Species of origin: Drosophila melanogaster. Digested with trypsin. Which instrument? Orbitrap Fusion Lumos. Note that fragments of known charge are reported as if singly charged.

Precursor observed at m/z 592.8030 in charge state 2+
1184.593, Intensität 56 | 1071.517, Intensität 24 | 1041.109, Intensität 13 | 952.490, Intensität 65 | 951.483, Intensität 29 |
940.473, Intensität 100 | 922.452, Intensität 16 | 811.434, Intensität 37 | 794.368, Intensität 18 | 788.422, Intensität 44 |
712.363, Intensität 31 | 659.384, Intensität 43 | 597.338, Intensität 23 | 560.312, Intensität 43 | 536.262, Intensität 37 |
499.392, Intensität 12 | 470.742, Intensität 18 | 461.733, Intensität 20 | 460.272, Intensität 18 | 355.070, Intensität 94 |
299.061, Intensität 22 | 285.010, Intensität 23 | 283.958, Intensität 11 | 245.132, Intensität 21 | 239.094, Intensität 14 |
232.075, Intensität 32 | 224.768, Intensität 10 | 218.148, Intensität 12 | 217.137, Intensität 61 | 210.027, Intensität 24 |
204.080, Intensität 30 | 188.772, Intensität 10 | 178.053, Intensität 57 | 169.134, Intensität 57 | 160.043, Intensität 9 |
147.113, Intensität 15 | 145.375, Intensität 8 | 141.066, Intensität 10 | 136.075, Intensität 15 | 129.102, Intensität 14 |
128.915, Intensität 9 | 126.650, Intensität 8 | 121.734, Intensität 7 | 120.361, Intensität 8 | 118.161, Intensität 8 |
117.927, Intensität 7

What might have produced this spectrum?
LMEVDHEIAK (confidence 99%)

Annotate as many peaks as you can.
129.102 = y1-H2O; 147.113 = y1; 217.137 = a2; 218.148 = y2; 245.132 = b2; 460.272 = y4; 461.733 = y8-H2O^2; 470.742 = y8^2; 536.262 = y9^2; 597.338 = y5; 712.363 = y6; 811.434 = y7; 940.473 = y8; 1071.517 = y9; 1184.593 = p

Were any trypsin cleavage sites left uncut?
No missed cleavages.

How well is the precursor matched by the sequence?
The expected m/z is 592.8026, making the error +0.6 ppm.